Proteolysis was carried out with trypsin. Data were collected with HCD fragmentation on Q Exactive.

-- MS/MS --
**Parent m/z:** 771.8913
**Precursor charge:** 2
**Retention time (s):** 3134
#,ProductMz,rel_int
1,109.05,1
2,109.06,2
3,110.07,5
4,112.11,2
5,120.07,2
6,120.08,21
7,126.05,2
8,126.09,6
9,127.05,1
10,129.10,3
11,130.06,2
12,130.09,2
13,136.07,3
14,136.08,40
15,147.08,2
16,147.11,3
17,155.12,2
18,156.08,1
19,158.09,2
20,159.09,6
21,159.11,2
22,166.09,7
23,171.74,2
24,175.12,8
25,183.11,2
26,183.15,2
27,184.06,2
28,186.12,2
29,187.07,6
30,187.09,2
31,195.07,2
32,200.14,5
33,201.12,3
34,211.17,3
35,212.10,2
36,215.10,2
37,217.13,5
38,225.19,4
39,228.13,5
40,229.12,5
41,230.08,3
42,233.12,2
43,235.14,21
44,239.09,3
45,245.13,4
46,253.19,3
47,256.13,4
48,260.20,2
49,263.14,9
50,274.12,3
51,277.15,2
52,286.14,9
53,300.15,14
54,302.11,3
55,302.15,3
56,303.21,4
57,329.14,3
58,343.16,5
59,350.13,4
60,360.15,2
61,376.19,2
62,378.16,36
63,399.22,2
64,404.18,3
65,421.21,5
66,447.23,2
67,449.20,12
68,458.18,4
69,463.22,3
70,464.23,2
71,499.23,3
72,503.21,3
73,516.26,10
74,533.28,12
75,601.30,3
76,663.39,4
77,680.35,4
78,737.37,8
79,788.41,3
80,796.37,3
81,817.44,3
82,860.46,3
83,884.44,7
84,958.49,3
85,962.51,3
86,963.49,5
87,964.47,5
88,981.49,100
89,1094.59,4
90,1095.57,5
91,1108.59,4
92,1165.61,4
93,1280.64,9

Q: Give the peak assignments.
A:
y1	175.12
y4	533.28
y5	680.35
y6	737.37
y7	884.44
y8	981.49
y10	1165.61
y11	1280.64
b2	263.14
b3	378.16
b4	449.20
y1-17	158.09
y4-17	516.26
y8-17	964.47
b2-18	245.13
b3-18	360.15
a2	235.14
int(DA)	187.07
int(VD)	215.10
int(VDA)	286.14
int(DAL)	300.15
int(PFG)	302.15
int(VDAL)	399.22
imm. F	120.08
imm. Y	136.08

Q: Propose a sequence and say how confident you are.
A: {"YVDALPFGFPFNR": "almost certain"}

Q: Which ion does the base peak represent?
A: m/z 981.49 is labelled y8, which refers to the last 8 residues (PFGFPFNR), charge 1+.